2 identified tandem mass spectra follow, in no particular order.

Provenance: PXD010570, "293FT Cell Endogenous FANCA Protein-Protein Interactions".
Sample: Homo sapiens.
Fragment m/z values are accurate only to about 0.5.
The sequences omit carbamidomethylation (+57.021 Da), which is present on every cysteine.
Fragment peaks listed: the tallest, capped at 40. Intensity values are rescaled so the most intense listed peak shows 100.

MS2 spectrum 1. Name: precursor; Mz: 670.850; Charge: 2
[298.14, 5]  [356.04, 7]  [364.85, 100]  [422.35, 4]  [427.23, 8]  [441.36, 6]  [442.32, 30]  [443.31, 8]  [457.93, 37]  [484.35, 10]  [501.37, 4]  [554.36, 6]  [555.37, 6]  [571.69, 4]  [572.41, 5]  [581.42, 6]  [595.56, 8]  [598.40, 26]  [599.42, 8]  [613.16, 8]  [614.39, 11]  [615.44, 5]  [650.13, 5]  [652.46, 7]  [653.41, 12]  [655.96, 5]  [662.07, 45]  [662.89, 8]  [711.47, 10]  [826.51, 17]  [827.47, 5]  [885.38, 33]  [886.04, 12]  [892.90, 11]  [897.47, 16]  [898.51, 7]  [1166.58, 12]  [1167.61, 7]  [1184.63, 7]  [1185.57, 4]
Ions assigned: {"501.37": "y4", "364.85": "y6^2", "422.35": "y7^2", "457.93": "y8^2", "298.14": "b3", "427.23": "b4", "613.16": "b6", "897.47": "b9", "1166.58": "b11", "484.35": "y4-NH3", "598.40": "y5-NH3", "711.47": "y6-NH3", "826.51": "y7-NH3", "662.07": "prec-H2O^2", "599.42": "y5-NH3 iso1", "827.47": "y7-NH3 iso1", "898.51": "b9 iso1", "1167.61": "b11 iso1"}
Suggested sequence: (-nh3)-QSVEADINGLRR - confident, 99%
Neutral mass: 1339.685 Da

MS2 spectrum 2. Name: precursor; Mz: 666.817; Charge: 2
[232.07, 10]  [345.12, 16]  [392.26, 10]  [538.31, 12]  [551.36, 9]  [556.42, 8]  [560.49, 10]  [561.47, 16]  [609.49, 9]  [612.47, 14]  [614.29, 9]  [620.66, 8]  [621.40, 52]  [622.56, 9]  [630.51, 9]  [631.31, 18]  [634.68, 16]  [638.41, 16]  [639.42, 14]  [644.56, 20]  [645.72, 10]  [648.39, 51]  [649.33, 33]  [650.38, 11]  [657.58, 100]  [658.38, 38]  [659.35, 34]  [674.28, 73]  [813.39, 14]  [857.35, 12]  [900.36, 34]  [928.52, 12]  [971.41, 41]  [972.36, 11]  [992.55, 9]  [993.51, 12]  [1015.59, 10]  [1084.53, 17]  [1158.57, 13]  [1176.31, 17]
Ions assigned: {"392.26": "y3", "674.28": "y6", "345.12": "b3", "813.39": "b8", "1158.57": "b11", "900.36": "y8-NH3", "971.41": "y9-NH3", "232.07": "b2 or y2", "551.36": "y10^2 or b10^2", "631.31": "y11^2 or a6", "1084.53": "y10-NH3 or b10-NH3", "657.58": "prec-H2O^2", "972.36": "y9-NH3 iso1"}
Suggested sequence: ACIASRPGQCGR - confident, 99%
Neutral mass: 1331.619 Da